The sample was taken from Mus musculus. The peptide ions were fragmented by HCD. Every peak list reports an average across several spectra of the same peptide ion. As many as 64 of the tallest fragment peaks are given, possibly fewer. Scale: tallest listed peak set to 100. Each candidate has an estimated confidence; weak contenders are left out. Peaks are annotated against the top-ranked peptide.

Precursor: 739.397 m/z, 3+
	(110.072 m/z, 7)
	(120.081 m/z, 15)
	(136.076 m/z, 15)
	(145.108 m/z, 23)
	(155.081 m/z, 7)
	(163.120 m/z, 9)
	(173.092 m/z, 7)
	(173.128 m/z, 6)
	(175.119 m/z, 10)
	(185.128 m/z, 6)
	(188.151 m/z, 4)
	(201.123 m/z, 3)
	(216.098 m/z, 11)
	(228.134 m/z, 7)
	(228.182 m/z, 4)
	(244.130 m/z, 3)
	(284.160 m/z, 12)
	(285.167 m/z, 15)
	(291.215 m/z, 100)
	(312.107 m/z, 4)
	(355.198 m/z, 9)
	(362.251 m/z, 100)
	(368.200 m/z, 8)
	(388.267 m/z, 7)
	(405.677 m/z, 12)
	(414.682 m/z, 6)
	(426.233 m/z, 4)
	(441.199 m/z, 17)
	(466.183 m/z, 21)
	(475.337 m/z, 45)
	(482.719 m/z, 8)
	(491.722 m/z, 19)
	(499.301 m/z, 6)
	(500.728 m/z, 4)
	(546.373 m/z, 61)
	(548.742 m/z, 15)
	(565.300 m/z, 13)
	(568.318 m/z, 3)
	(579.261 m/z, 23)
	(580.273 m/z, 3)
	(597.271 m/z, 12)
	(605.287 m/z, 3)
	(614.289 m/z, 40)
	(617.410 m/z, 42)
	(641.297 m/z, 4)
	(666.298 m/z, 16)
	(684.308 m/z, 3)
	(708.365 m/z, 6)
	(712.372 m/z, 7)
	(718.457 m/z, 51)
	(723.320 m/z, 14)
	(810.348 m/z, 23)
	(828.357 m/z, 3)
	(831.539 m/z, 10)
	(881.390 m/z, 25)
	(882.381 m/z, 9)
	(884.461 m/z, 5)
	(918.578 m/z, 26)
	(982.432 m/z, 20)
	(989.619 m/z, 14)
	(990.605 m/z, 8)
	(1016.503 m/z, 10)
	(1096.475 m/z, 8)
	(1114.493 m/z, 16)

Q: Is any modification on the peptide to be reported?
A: Yes, record an iTRAQ 4-plex tag on the N-terminus, phosphorylation on S1 and an iTRAQ 4-plex tag on K20.

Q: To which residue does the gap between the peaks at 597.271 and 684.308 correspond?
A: A residue mass of 87.032, that of serine (S), matches the observed gap of 87.037.

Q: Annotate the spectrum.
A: {"291.215": "y1", "362.251": "y2", "546.373": "y4", "718.457": "y6", "475.337": "y3", "617.410": "y5", "918.578": "y8", "881.390": "b8-H2O", "579.261": "b4-H2O", "810.348": "b7-H2O", "145.108": "cleaved tag", "466.183": "b3-H2O", "982.432": "b9-H2O", "1114.493": "b10", "666.298": "b5-H2O", "285.167": "b2-H3PO4", "989.619": "y9", "723.320": "b6-H2O", "597.271": "b4", "216.098": "int(TN)", "831.539": "y7", "1016.503": "b10-H3PO4", "882.381": "b8-H2O+i", "990.605": "y9+i", "1096.475": "b10-H2O", "228.134": "int(NL)", "173.092": "int(AT)", "155.081": "int(AT-H2O)", "173.128": "int(IS-CO)", "499.301": "b4-H3PO4", "185.128": "int(LA)", "312.107": "b1", "684.308": "b5", "201.123": "int(IS)", "580.273": "b4-H2O+i", "828.357": "b7", "244.130": "int(TAA)"}

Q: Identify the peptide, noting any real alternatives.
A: (itraq4)-S(ph)ATISGSATNLASLTAALAK(itraq4)
Confidence: 98%
Alternative assignments: none close

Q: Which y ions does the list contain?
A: y1, y2, y3, y4, y5, y6, y7, y8 and y9.